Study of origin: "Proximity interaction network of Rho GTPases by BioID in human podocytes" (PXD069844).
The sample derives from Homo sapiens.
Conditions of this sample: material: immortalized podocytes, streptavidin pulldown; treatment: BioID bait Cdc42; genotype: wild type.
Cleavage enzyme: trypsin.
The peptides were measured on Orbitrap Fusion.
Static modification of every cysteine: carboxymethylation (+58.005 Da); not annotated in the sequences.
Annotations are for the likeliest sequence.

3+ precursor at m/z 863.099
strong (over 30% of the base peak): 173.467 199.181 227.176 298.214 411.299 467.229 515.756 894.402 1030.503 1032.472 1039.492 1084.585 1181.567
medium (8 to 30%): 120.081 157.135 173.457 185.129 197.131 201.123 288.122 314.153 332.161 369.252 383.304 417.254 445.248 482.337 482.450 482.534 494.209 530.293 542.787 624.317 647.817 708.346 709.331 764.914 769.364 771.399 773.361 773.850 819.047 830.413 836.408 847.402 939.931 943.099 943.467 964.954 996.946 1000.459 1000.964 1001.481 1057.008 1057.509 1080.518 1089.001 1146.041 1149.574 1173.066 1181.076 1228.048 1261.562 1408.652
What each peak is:
- 494.209: y4
- 708.346: y6 +TL
- 894.402: y8 +GE
- 1408.652: y13
- 773.361: y14++ +H
- 939.931: y17++ +GEF
- 996.946: y18++ +N
- 1032.472: y19++ +A
- 1089.001: y20++ +L
- 1181.076: y22++ +AL
- 227.176: b2 +LI
- 298.214: b3 +A
- 411.299: b4 +L
- 1149.574: b22++
- 830.413: y8-CH4SO
- 964.954: y18-CH4SO++
- 1057.008: y20-CH4SO++
- 199.181: a2
- 383.304: a4
- 288.122: internal GET
- 369.252: internal ALLA
- 120.081: F immonium
- 1057.509: y20-CH4SO++ isotope
ID: LIALLANGEFHSGEQLGETLGM(ox)S(fo)R
Reliability: highly likely, 85%
Formula: C111H179N31O38S | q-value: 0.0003 | Protein: Bifunctional ligase/repressor BirA (birA, P06709) | Residues: 10-33 | Organism: Escherichia coli | Observed mass: 2586.275 Da | Order not fixed by the main ion series: G8-F10, S12-L16, G17-E18, T19-L20, G21-M22, S23-R24